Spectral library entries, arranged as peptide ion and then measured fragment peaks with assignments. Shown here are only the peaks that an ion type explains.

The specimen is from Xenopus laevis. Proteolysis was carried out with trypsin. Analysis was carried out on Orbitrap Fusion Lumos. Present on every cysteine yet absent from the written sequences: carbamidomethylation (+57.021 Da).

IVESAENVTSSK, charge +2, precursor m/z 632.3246
102.055 3 Imm-E
129.102 8 y1-18
130.086 3 y1-17
147.113 4 y1
185.165 100 a2
201.087 3 AE internal
201.124 5 VT internal
213.160 50 b2
229.119 7 VE internal
321.178 10 y3
342.205 7 b3
422.226 14 y4
623.804 3 parent-17^2+
635.342 10 y6
764.387 14 y7
835.419 14 y8
922.453 33 y9
1033.482 15 y10-18
1051.496 72 y10
1150.573 9 y11
Match probability: 0.99

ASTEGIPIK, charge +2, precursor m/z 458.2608
102.055 5 Imm-E
129.102 15 y1-18
130.086 8 y1-17
131.081 29 a2
147.112 34 y1
159.076 32 b2
161.092 4 ST-28 internal
171.076 4 ST-18 internal
183.148 12 IP-28 internal
189.087 5 ST internal
203.102 15 TE-28 internal
211.145 11 IP internal
213.086 12 TE-18 internal
231.097 10 TE internal
242.114 13 b3-18
260.197 6 y2
288.117 5 TEG internal
339.239 4 y3-18
357.250 100 y3
370.222 11 y7-18^2+
470.336 5 y4
527.354 39 y5
656.398 33 y6
757.445 28 y7
Match probability: 0.99

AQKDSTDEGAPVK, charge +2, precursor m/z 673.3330
101.107 2 Imm-K
129.102 100 y1-18
130.086 11 y1-17
147.113 35 y1
169.134 9 PV-28 internal
172.108 8 a2
183.076 41 b2-17
197.128 7 PV internal
200.103 79 b2
226.119 6 GAP internal
244.129 7 KD internal
246.182 6 y2
257.161 2 QK internal
311.173 4 b3-17
325.225 4 y3-18
328.198 4 b3
343.234 65 y3
372.190 2 QKD internal
414.271 5 y4
425.215 3 b4-18
426.199 2 b4-17
443.225 15 b4
471.293 12 y5
530.256 4 b5
565.274 2 y11-17^2+
573.787 22 y11^2+
582.321 2 y6-18
600.336 13 y6
628.809 4 y12-18^2+
629.305 5 y12-17^2+
637.815 2 y12^2+
664.815 5 parent-17^2+
715.363 5 y7
746.333 4 b7
816.409 7 y8
903.441 20 y9
1000.457 3 y10-18
1001.448 2 y10-17
1003.431 7 b10
1018.467 41 y10
1128.550 2 y11-18
1146.563 26 y11
1199.557 2 b12
Match probability: 0.99